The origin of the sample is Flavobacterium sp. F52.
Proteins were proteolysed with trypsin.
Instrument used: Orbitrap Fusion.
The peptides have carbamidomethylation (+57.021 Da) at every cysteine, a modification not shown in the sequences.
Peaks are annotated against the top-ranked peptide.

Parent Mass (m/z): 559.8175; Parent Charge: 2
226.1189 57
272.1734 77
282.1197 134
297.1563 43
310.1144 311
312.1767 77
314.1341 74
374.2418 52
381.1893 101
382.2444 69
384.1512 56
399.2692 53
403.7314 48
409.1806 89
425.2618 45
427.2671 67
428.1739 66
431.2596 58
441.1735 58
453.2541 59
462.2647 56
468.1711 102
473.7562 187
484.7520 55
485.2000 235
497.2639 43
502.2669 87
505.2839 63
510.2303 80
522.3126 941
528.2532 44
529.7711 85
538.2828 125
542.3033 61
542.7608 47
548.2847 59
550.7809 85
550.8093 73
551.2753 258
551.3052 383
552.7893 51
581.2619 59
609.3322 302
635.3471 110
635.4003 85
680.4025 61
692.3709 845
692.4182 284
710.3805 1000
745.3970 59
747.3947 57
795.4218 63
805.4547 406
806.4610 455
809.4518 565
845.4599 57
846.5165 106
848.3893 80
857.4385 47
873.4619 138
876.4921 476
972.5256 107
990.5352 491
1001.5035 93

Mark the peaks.
b2-NH3 = 226.1189, b3-NH3 = 297.1563, y4 = 374.2418, a4 = 399.2692, b4 = 427.2671, y5 = 431.2596, precursor-H2O(2+) = 550.8093, precursor-NH3(2+) = 551.3052, y7 = 635.3471, y8 = 692.3709, b8 = 745.3970, y9 = 805.4547, a10 = 845.4599, b10 = 873.4619, y10 = 876.4921, b11 = 972.5256, y11 = 990.5352

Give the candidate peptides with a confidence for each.
KNALGGFGAGVK
Confidence: confident
Further peaks fit a co-eluting peptide: DGHVTGYLTR (2+, m/z 559.78): b3 = 310.1144, b4 = 409.1806, b5 = 510.2303, y5 = 609.3322, y6 = 710.3805, y7 = 809.4518